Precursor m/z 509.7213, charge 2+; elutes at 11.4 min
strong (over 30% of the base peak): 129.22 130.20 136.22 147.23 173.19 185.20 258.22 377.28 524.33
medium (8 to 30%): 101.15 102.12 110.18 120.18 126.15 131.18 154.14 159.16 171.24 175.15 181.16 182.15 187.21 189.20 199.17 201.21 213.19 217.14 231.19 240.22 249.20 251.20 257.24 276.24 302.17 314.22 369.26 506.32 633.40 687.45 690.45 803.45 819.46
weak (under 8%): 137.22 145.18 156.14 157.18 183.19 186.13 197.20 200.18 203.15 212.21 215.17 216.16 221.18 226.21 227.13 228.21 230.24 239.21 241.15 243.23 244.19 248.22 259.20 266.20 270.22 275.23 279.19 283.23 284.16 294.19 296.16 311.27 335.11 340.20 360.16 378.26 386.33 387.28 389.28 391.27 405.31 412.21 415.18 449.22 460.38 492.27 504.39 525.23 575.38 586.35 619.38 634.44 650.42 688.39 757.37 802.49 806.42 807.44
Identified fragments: {"y1 +K": 147.23, "y2 +E": 276.24, "y3 +T": 377.28, "y4 +F": 524.33, "y5 +Y": 687.45, "y6 +D": 802.49, "b2 +ES": 217.14, "y1-H2O": 129.22, "y2-H2O": 258.22, "y4-H2O": 506.32, "b2-H2O": 199.17, "b3-H2O": 314.22, "a1": 102.12, "a2": 189.20, "imm(F)": 120.18, "imm(Y)": 136.22, "y3 isotope": 378.26, "y4 isotope": 525.23}
Ranked matches: {"ESDYFTEK": "almost certain"}
Modifications: none
Molecular formula: C45H63N9O18
Monoisotopic mass: 1017.4291 Da
Intensity explained: 38%
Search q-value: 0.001
Neutral mass: 1017.428 Da
Stretches of unproven order: E1-S2

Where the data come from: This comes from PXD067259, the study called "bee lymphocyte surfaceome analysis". This sample is of Apis mellifera origin. Recorded for this sample: material: hemocytes; extract: cell-surface tryptic shaving peptides. Protein digestion was performed with trypsin. Instrument: Orbitrap Exploris 240 (fragmentation by HCD). Expect fragment mass errors of up to 0.5 m/z.